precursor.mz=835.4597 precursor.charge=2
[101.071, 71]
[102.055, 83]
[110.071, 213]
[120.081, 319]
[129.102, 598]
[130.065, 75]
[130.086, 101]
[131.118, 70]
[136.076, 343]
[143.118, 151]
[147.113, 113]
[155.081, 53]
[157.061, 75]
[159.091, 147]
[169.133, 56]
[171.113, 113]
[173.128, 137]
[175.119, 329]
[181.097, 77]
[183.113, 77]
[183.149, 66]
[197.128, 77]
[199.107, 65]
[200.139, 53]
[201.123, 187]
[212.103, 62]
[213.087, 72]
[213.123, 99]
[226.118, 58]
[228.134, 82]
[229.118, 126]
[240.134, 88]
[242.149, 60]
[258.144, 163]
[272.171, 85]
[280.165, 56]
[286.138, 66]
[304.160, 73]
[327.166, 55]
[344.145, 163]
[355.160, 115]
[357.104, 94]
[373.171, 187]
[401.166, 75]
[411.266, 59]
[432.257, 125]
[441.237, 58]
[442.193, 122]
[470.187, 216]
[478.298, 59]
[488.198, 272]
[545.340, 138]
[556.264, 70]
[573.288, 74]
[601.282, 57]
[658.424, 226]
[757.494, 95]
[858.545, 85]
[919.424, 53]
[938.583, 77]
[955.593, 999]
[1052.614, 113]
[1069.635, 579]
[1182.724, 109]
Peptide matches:
  SGLDDINPTVLLKER, probability 99%
Elemental formula: C72H124N20O25; Monoisotopic mass: 1668.9046 Da; Precursor error: +0.1 ppm; Matched intensity: 62%; Bonds covered: 12 of 14; Source protein: Prostaglandin G/H synthase 2 (PTGS2, P35354); Organism: Homo sapiens
Assignments: y8 = 955.593 | y9 = 1069.635 | y1 = 175.119 | b5 = 488.198 | y5 = 658.424 | b5-H2O = 470.187 | b4 = 373.171 | int(TV) = 201.123 | b3 = 258.144 | int(LDD) = 344.145 | int(GL-CO) = 143.118 | y4 = 545.340 | int(TV-CO) = 173.128 | int(LD) = 229.118 | y3 = 432.257 | b4-H2O = 355.160 | int(GL) = 171.113 | y9-NH3 = 1052.614 | y10 = 1182.724 | y6 = 757.494 | b3-H2O = 240.134 | y7 = 858.545 | Imm-E = 102.055 | int(IN) = 228.134 | int(TV-H2O) = 183.113 | int(PT-H2O) = 181.097 | int(GLDD) = 401.166 | a6 = 573.288 | y2 = 304.160 | int(GLD) = 286.138 | int(PT) = 199.107 | int(NP) = 212.103 | y8²⁺ = 478.298 | b6 = 601.282 | int(IN-CO) = 200.139

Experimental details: The material is from Homo sapiens. The peptides come from proteins digested with trypsin. Fragmentation type: HCD.